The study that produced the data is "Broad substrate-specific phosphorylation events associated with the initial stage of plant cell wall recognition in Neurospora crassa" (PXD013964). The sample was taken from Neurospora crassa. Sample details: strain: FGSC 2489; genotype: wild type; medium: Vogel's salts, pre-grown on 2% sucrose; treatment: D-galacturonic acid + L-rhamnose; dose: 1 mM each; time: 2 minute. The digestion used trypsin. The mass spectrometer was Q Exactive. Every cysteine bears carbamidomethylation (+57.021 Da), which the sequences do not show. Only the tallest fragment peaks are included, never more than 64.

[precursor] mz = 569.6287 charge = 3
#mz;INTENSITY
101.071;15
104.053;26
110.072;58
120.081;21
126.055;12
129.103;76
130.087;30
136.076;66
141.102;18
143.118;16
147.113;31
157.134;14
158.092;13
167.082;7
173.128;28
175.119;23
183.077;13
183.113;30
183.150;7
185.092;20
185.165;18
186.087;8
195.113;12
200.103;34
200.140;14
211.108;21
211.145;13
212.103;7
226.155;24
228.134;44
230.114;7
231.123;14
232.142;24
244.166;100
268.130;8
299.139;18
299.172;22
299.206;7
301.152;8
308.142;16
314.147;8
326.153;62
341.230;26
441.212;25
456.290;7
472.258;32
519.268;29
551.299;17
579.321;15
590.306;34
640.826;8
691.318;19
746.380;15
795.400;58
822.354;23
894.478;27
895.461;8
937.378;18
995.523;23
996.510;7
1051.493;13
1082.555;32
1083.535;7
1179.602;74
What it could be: {"INAQTPSTVSERFEK": "99%"}
Chemical formula: C73H119N21O26
Monoisotopic mass: 1705.8635 Da
Explained intensity: 37%
Protein: Pyruvate dehydrogenase X component (NCU00050, Q7RWS2)
Precursor neutral mass: 1705.864 Da
Assigned peaks:
immonium Q	101.071
immonium F	120.081
y1-H2O	129.103
y1-NH3	130.087
y1	147.113
a2	200.140
b2-NH3	211.108
b2	228.134
b3	299.172
internal AQT	301.152
internal NAQ	314.147
y4	579.321
y10^2	590.306
y11^2	640.826
y6	795.400
y7	894.478
b9-NH3	895.461
y8	995.523
y9	1082.555
y10	1179.602